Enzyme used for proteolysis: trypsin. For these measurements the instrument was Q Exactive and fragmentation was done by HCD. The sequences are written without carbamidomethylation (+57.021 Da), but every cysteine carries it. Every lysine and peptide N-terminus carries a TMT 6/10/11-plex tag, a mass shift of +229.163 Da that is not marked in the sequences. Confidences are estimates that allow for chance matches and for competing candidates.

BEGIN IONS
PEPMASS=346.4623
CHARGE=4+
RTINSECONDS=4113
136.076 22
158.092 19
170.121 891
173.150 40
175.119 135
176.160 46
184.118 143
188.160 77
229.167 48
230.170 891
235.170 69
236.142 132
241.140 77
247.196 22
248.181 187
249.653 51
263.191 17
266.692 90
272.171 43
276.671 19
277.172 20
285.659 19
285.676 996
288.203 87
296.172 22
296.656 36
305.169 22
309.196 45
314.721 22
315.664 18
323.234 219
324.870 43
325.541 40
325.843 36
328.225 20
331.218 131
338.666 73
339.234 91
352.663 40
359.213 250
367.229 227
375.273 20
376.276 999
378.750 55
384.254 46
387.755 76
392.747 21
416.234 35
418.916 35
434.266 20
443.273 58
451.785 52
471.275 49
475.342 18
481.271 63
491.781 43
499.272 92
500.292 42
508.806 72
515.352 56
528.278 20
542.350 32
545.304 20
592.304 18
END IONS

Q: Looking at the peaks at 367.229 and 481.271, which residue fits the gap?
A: The gap comes to 114.042. The residue that fits is asparagine (N), residue mass 114.043.

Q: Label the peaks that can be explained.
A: 376.276 = y1 +K | 266.692 = y2^2+ +R | 323.234 = y3^2+ +L | 387.755 = y4^2+ +E | 451.785 = y5^2+ +Q | 508.806 = y6^2+ +N | 367.229 = b1 +H | 184.118 = b1^2+ | 481.271 = b2 +N | 241.140 = b2^2+ | 305.169 = b3^2+ +Q | 515.352 = y2-17 | 314.721 = y3-17^2+ | 378.750 = y4-18^2+ | 443.273 = y5-17^2+ | 500.292 = y6-17^2+ | 592.304 = b3-17 | 296.656 = b3-17^2+ | 339.234 = a1 | 230.170 = tag ion

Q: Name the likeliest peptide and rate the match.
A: HNQELRK
Probability: 99%

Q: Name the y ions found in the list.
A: y1, y2, y3, y4, y5 and y6.

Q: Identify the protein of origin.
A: Myomegalin (PDE4DIP, Q5VU43), residues 396 to 402.

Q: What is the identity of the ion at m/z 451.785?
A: m/z 451.785: y5^2+, the last 5 residues (QELRK), charge 2+.

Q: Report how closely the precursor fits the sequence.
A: The computed m/z is 346.4622; the error is therefore +0.4 ppm.